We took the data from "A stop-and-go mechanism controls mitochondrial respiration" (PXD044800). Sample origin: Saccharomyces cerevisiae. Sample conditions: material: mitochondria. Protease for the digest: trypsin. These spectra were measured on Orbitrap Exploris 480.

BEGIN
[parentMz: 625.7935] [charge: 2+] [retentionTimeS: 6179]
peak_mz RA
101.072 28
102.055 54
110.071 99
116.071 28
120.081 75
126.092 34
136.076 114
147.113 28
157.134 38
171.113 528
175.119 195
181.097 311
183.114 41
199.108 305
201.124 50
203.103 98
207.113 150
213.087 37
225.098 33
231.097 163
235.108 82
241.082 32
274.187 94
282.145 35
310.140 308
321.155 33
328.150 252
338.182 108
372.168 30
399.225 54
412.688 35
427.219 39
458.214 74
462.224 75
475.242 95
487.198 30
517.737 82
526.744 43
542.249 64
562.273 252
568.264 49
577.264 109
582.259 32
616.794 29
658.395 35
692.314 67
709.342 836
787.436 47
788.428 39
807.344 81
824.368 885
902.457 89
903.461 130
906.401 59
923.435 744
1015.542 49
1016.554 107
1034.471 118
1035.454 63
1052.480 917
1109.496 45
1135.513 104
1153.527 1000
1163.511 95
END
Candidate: PTEVDFSHYR
ID confidence: confident, 99%
PTMs: none
Formula: C56H79N15O18
Monoisotopic mass: 1249.5728 Da
Mass error: -0.2 ppm
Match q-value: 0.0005
Neutral mass: 1249.572 Da
Termini: one end was not made by the enzyme
Residues the ladder does not order: none
Interpreted peaks: y1 +R = 175.119; y2 +Y = 338.182; y3 +H = 475.242; y4 +S = 562.273; y5 +F = 709.342; y6 +D = 824.368; y6^2 = 412.688; y7 +V = 923.435; y7^2 = 462.224; y8 +E = 1052.480; y8^2 = 526.744; y9 +T = 1153.527; y9^2 = 577.264; b2 +PT = 199.108; b3 +E = 328.150; b4 +V = 427.219; b5 +D = 542.249; y2-17 = 321.155; y3-17 = 458.214; y5-17 = 692.314; y6-17 = 807.344; y8-18 = 1034.471; y8-17 = 1035.454; y8-18^2 = 517.737; y9-18 = 1135.513; y9-18^2 = 568.264; b2-18 = 181.097; b3-18 = 310.140; a2 = 171.113; a4 = 399.225; precursor-18^2 = 616.794; TE-28 internal = 203.103; FS-28 internal = 207.113; TE-18 internal = 213.087; SH internal = 225.098; TE internal = 231.097; FS internal = 235.108; FSH internal = 372.168; E immonium = 102.055; H immonium = 110.071; F immonium = 120.081; Y immonium = 136.076